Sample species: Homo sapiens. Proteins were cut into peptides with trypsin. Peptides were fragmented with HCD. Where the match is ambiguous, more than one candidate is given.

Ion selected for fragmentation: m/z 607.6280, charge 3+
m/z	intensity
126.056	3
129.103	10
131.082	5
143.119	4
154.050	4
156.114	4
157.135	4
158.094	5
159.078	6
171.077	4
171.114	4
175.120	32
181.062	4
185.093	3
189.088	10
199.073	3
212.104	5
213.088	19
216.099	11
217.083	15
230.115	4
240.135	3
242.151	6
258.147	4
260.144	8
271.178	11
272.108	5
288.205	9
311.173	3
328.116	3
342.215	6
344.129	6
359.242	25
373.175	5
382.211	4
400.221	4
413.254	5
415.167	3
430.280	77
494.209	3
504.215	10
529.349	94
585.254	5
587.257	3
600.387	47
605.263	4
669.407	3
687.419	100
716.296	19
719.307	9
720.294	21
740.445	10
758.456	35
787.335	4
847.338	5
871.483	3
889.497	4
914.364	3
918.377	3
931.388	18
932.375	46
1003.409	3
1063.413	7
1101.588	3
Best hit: SQ[+0.9840]MKEDPDMASAVAAIR (confidence 99%)
Mods: deamidation on Q2
Molecular formula: C74H125N21O28S2
Intensity explained: 84%
Taxon: Homo sapiens
Measured neutral mass: 1819.862 Da
Order not shown by the fragments: S1-Q2, M3-E5, P7-D8
Fragment assignments: 131.08 internal-AS-28; 143.12 internal-AV-28; 158.09 y1-17; 159.08 internal-AS; 171.11 internal-AV; 175.12 y1; 185.09 internal-DP-28; 189.09 a2; 199.07 b2-18; 212.10 internal-ASA-18; 213.09 internal-DP; 217.08 b2; 230.12 internal-ASA; 240.14 internal-KE-18; 242.15 internal-AVA; 258.15 internal-KE; 260.14 internal-MK; 271.18 y2-17; 288.21 y2; 328.12 internal-DPD; 342.22 y3-17; 344.13 internal-PDM; 359.24 y3; 373.18 internal-KED; 413.25 y4-17; 415.17 internal-PDMA; 430.28 y4; 504.22 internal-MKED; 529.35 y5; 587.26 b5-18; 600.39 y6; 605.26 b5; 669.41 y7-18; 687.42 y7; 720.29 b6; 740.45 y8-18; 758.46 y8; 871.48 y9-18; 889.50 y9; 914.36 b8-18; 932.38 b8; 1063.41 b9; 1101.59 y11